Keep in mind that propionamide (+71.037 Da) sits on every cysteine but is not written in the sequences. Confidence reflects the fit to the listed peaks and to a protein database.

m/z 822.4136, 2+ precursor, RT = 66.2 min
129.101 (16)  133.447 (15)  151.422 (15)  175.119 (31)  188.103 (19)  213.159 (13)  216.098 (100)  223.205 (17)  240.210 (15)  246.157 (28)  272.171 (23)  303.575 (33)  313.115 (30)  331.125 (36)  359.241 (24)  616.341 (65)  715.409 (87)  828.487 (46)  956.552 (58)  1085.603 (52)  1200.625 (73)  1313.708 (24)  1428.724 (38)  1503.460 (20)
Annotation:
ion	m/z
y1	175.119
y2	246.157
y3	359.241
y5	616.341
y6	715.409
y7	828.487
y8	956.552
y9	1085.603
y10	1200.625
y11	1313.708
y12	1428.724
b2	216.098
b3	331.125
b3-H2O	313.115
a2	188.103
internal LV	213.159
Potential peptides:
  NTDLDEQLVQELAR [99%]
Elemental formula: C68H114N20O27
Calculated monoisotopic mass: 1642.8162 Da
Precursor error: -2.2 ppm
Intensity explained: 83%
Backbone bonds with an ion: 11 of 13
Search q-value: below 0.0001
Protein: Uridine phosphorylase (UPP1, F1N0Y0)
Species: Bos taurus
Order not fixed by the main ion series: N1-T2, Q10-E11

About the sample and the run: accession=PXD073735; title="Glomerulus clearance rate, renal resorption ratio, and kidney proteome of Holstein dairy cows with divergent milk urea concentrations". Organism(s): Bos taurus. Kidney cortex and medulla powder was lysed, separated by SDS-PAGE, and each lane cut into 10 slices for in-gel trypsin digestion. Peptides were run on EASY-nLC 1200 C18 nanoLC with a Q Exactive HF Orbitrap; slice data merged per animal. Sample conditions: strain: German Holstein; material: kidney cortex and medulla; medium: total mixed ration, 15% crude protein. The proteins had been digested by trypsin. The mass spectrometer was Q Exactive HF.